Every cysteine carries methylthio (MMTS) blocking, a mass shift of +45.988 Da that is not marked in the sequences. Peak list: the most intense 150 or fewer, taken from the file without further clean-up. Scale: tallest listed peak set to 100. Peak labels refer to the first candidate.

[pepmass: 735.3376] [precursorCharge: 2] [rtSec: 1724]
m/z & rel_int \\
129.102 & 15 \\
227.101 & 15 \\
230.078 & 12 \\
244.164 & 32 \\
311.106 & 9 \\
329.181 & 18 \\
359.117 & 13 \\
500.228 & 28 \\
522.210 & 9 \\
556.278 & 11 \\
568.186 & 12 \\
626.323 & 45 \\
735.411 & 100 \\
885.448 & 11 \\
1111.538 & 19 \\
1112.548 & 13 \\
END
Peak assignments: 626.323 [y(6)] | 885.448 [y(8)] | 1111.538 [y(10)] | 556.278 [y(10)^2+] | 359.117 [b(3)] | 129.102 [y(1)-H2O] | 568.186 [b(5)-NH3] | 227.101 [int. PE] | 1112.548 [y(10) isotope]
Ranked matches:
#1 (+42.01)-SDNPEMKPHGTSK (confidence 90%)
Molecular formula: C60H96N18O23S; Explained intensity: 42%; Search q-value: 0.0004; Source protein: Phosphatidate cytidylyltransferase (CDS1, P38221); Protein positions: 2-14; Organism: Saccharomyces cerevisiae

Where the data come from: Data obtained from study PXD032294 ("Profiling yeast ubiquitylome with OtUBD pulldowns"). The specimen is from Saccharomyces cerevisiae. The sample: material: whole cell lysate, affinity pulldown eluate; medium: YPD; time: mid-exponential phase. Peptides were produced with trypsin as the protease. Recorded on Q Exactive.